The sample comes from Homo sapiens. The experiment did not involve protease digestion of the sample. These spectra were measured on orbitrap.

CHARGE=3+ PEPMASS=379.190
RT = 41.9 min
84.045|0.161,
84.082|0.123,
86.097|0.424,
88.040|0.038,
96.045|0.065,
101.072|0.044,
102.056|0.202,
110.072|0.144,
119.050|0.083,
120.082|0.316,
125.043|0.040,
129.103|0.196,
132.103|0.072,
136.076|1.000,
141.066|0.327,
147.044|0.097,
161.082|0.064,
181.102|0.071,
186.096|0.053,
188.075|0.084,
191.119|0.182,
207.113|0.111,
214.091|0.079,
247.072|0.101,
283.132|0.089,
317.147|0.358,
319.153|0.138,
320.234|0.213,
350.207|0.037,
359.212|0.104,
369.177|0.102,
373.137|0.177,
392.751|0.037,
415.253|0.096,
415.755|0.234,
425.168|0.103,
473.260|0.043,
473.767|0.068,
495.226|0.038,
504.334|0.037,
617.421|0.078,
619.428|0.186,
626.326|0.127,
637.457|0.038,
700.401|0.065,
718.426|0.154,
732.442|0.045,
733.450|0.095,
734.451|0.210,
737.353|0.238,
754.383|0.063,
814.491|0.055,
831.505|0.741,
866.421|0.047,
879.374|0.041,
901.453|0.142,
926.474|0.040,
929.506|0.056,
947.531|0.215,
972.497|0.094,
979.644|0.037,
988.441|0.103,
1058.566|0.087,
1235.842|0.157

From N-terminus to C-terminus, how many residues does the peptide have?
Peptide length = 9 residues.

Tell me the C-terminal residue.
The residue is leucine or isoleucine (L/I).

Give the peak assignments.
y1 132.103
y5 626.326
y6 754.383
y7 901.453
y8 972.497
y6-NH3 737.353
y6-NH3++ 369.177
a2 207.113
imm. Q-NH3 84.045
imm. K-NH3 84.082
imm. L/I 86.097
imm. D 88.040
imm. Q 101.072
imm. H 110.072
imm. F 120.082
imm. Y 136.076

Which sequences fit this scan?
YAFQDKNHL, 99%

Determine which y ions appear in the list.
y1, y5, y6, y7 and y8.

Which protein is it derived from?
Citron Rho-interacting kinase (CIT, O14578), residues 162 to 170.

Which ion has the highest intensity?
That's imm. Y at m/z 136.076, in other words the immonium ion of tyrosine.